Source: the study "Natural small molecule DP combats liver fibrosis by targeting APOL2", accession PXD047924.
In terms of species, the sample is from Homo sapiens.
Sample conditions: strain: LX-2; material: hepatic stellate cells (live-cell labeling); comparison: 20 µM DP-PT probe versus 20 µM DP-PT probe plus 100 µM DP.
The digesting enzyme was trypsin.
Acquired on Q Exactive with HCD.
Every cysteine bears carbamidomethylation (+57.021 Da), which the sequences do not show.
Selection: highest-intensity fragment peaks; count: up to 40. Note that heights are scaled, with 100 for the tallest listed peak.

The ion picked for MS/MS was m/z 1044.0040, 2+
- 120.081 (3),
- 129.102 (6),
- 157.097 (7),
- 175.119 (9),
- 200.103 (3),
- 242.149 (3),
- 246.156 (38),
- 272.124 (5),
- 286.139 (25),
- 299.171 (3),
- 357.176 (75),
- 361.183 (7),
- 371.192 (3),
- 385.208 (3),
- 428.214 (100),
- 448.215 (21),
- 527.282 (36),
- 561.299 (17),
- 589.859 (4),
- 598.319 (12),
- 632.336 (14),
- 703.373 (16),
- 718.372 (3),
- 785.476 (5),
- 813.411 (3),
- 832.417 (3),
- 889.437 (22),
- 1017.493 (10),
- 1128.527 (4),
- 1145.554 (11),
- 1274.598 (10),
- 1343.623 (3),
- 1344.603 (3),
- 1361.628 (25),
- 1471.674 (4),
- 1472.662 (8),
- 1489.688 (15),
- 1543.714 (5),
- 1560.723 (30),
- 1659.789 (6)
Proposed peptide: (carb)-LEAAVAQSEQQGEAALSDAR
Assignment confidence: 90%
Also possible: n/a
Modifications: carbamylation on the N-terminus
Chemical formula: C84H139N27O35
Calculated mass: 2085.9927 Da
Mass error: +0.4 ppm
Bond coverage: 19 of 19
Fragment matches:
129.10 a1+
157.10 b1+
175.12 y1+
200.10 int AQ
242.15 int AAV
246.16 y2+
272.12 int EAA
286.14 b2+
299.17 int VAQ
357.18 b3+
361.18 y3+
371.19 int EAAV
385.21 int EAAL
428.21 b4+
448.22 y4+
527.28 b5+
561.30 y5+
598.32 b6+
632.34 y6+
703.37 y7+
813.41 b8+
832.42 y8+
889.44 y9+
1017.49 y10+
1128.53 y11-NH3+
1145.55 y11+
1274.60 y12+
1343.62 y13-H2O+
1344.60 y13-NH3+
1361.63 y13+
1471.67 y14-H2O+
1472.66 y14-NH3+
1489.69 y14+
1560.72 y15+
1659.79 y16+